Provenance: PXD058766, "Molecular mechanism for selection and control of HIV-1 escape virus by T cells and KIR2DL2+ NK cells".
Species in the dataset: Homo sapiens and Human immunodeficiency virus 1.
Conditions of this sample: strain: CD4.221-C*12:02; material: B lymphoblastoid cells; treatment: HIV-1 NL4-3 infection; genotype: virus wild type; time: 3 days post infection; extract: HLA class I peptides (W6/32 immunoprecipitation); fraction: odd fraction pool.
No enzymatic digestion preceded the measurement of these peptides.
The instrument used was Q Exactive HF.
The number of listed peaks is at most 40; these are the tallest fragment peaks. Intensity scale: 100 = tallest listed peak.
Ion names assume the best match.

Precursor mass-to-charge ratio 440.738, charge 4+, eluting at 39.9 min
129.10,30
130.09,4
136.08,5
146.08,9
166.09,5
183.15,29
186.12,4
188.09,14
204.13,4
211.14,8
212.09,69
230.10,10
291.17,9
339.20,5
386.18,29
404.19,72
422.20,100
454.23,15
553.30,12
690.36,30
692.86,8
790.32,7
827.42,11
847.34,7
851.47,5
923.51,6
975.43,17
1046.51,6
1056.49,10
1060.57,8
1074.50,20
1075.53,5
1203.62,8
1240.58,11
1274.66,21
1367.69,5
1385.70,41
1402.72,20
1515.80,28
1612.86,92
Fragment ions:
  204.13 y2
  291.17 y3
  454.23 y4
  553.30 y5
  690.36 y6
  827.42 y7
  1075.53 y9
  1203.62 y10
  1274.66 y11
  1402.72 y12
  1515.80 y13
  1612.86 y14
  129.10 y1-18
  130.09 y1-17
  186.12 y2-18
  1385.70 y12-17
  692.86 y12-18^2
  339.20 internal PIQ
  386.18 internal TFH
  136.08 immonium Y
Proposed sequence: FPIQAKTFHHVYSGK
Probability correct: 99%
Modifications: none | Chemical formula: C84H122N22O20 | Matched intensity: 48% | Bond coverage: 12 of 14 | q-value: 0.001 | From protein: Nucleolar RNA helicase 2 (DDX21, Q9NR30) | Protein's organism: Homo sapiens